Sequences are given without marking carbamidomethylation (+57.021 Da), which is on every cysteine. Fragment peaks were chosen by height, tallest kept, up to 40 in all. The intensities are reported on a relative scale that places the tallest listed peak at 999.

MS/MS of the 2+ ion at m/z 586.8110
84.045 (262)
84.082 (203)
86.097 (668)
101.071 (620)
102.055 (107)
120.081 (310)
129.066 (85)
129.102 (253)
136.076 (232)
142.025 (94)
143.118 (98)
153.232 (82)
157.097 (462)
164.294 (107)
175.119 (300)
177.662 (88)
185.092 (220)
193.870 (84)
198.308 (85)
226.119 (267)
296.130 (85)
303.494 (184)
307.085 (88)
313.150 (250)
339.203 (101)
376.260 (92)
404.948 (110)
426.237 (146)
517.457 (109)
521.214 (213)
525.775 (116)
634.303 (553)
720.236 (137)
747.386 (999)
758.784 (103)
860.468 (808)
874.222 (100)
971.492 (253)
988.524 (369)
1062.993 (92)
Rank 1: no reliable match
Precursor neutral mass: 1171.607 Da

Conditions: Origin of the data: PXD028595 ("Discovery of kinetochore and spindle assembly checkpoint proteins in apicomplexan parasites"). Organism of origin: Plasmodium berghei anka. Experimental condition: strain: ANKA; extract: immunoprecipitation (on-bead digest). Run on Q Exactive HF.